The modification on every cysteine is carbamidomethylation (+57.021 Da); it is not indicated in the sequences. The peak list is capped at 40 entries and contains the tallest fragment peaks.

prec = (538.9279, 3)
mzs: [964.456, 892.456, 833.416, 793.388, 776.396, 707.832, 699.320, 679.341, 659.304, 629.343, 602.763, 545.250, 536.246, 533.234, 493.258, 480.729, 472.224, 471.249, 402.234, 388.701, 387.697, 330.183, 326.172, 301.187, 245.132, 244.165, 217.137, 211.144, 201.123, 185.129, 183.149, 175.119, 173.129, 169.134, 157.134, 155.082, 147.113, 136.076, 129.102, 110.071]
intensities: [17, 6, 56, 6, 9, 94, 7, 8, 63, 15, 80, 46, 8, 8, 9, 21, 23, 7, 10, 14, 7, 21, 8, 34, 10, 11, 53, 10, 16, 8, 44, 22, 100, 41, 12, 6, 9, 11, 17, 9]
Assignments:
175.12  y1 +R
330.18  y5++
387.70  y6++ +D
480.73  y8++ +GE
545.25  y9++ +E
602.76  y10++ +D
659.30  y11++ +L
707.83  y12++ +P
472.22  y12+++
201.12  b2 +SI
536.25  y9-H2O++
699.32  y12-NH3++
173.13  a2
183.15  int(IP-CO)
211.14  int(IP)
326.17  int(PLD)
Plausible peptides: {"SIPLDEGEDEAQRR": 0.99}
Mods: none
Elemental formula: C65H107N21O27
Calculated mass: 1613.7645 Da
Mass error: -1.6 ppm
Bond coverage: 8 of 13
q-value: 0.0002
Neutral mass: 1613.762 Da
Residues the ladder does not order: S1-I2, G7-E8, E10-R13

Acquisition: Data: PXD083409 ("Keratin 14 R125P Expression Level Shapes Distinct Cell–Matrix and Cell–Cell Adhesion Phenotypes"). Sample origin: Homo sapiens. Protein digestion was performed with trypsin. Measured on Q Exactive HF.